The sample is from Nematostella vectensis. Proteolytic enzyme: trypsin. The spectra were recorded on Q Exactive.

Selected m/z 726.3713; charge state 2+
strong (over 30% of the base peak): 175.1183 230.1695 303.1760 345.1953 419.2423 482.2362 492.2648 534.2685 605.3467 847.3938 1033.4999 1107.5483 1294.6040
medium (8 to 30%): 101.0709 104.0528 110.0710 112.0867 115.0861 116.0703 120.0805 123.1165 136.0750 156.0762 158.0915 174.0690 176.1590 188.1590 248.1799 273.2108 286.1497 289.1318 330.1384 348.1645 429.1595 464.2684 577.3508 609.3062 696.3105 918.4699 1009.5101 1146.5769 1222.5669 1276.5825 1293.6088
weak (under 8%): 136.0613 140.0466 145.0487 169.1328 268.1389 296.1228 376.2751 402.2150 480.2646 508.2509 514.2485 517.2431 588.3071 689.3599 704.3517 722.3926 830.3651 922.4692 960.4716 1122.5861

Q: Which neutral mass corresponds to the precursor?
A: The calculation (m/z − 1.00728) × 2 returns 1450.728 Da.

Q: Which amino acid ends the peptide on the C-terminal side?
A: R, that is, arginine.

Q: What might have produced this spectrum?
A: [TMT6plex]-DFLPTDDLMR - 99%

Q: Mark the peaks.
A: 104.0528: immonium M | 112.0867: immonium R-NH3 | 120.0805: immonium F | 158.0915: y1-NH3 | 175.1183: y1 | 230.1695: whole tag | 289.1318: y2-NH3 | 345.1953: b1 | 402.2150: y3-NH3 | 419.2423: y3 | 429.1595: internal-PTDD | 464.2684: a2 | 492.2648: b2 | 517.2431: y4-NH3 | 534.2685: y4 | 577.3508: a3 | 605.3467: b3 | 830.3651: y7-NH3 | 847.3938: y7 | 918.4699: b6 | 960.4716: y8 | 1033.4999: b7 | 1107.5483: y9 | 1146.5769: b8

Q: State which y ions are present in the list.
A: y1, y3, y4, y7, y8 and y9.

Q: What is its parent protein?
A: Lipase (NEMVEDRAFT_v1g221778, A7T3E6), residues 221 to 230.

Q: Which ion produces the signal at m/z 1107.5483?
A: You are looking at y9 at m/z 1107.5483, which corresponds to the last 9 residues (FLPTDDLMR), charge 1+.